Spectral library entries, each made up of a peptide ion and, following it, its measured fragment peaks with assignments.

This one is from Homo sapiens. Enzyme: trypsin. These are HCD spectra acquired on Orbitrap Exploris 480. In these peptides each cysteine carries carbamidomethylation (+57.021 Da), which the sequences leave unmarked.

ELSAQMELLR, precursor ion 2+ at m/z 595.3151
mass=120.081; I=18 / mass=129.066; I=4 / mass=129.103; I=7 / mass=131.082; I=11; assignment=int. SA-CO
mass=133.043; I=3 / mass=136.076; I=14 / mass=141.066; I=4; assignment=int. SA-H2O / mass=143.118; I=3
mass=145.097; I=4 / mass=147.113; I=5 / mass=155.082; I=5 / mass=159.077; I=9; assignment=int. SA
mass=173.092; I=6 / mass=173.129; I=7; assignment=int. LS-CO / mass=175.090; I=4 / mass=175.119; I=25; assignment=y1+
mass=185.165; I=6 / mass=187.144; I=6 / mass=197.129; I=16 / mass=200.103; I=5; assignment=int. AQ
mass=201.124; I=6; assignment=int. LS / mass=215.139; I=66; assignment=a2+ / mass=225.124; I=9; assignment=b2-H2O+ / mass=228.583; I=3
mass=243.134; I=12; assignment=b2+ / mass=244.166; I=3 / mass=254.150; I=18 / mass=287.136; I=5; assignment=int. SAQ
mass=288.204; I=9; assignment=y2+ / mass=294.145; I=8 / mass=312.156; I=16; assignment=b3-H2O+ / mass=337.188; I=8
mass=365.182; I=7 / mass=383.193; I=5; assignment=b4-H2O+ / mass=386.214; I=8; assignment=y6-H2O++ / mass=401.288; I=14; assignment=y3+
mass=511.252; I=3; assignment=b5-H2O+ / mass=530.330; I=21; assignment=y4+ / mass=558.314; I=4 / mass=575.352; I=10
mass=641.329; I=3 / mass=659.363; I=6 / mass=661.371; I=55; assignment=y5+ / mass=676.847; I=6
mass=690.378; I=8 / mass=712.366; I=7 / mass=771.419; I=6; assignment=y6-H2O+ / mass=772.403; I=19; assignment=y6-NH3+
mass=789.430; I=43; assignment=y6+ / mass=792.385; I=3 / mass=800.463; I=3 / mass=805.405; I=39
mass=822.427; I=7 / mass=825.431; I=3 / mass=835.896; I=4 / mass=860.467; I=32; assignment=y7+
mass=918.490; I=28 / mass=929.490; I=3; assignment=y8-H2O+ / mass=930.474; I=5; assignment=y8-NH3+ / mass=947.499; I=100; assignment=y8+
mass=969.493; I=3 / mass=973.502; I=3 / mass=1017.558; I=7 / mass=1026.515; I=5
Assignment confidence: 99%